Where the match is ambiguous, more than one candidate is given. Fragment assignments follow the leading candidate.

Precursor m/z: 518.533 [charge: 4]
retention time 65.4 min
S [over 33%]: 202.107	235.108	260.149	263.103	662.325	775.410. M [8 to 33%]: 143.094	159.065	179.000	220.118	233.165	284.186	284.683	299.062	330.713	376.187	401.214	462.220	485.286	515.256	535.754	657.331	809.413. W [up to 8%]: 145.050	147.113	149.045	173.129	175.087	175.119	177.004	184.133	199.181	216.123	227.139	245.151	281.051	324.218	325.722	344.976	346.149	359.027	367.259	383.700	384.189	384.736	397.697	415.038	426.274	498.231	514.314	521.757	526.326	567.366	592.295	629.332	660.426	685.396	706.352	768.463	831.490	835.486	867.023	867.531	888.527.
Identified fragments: y5(2+) at 330.713, b9(2+) at 462.220, b10(2+) at 535.754, b7 at 657.331, b8(2+) at 397.697, a7 at 629.332, b13(2+) at 706.352, b11(2+) at 592.295, y1 at 147.113, y7 at 888.527
Peptide call: GRDGLSAHEFILDLRPFK, 90%
Modifications: none; Molecular formula: C94H147N27O26; Intensity explained: 11%; Backbone bonds with an ion: 7 of 17; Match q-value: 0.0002; Residues whose order the peaks leave open: G1-A7, L12-D13, L14-F17

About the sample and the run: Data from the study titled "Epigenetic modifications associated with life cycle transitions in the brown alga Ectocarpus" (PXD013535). Taxon: Ectocarpus siliculosus. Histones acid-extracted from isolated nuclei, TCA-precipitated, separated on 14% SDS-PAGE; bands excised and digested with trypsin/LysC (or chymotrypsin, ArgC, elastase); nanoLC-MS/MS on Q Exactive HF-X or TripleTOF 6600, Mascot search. Sample details: strain: Ec32; material: histones from isolated nuclei; extract: acid-extracted histones, SDS-PAGE gel band, protease digest. Proteolysis: trypsin. The measurements used Q Exactive HF-X as the mass spectrometer and HCD for fragmentation.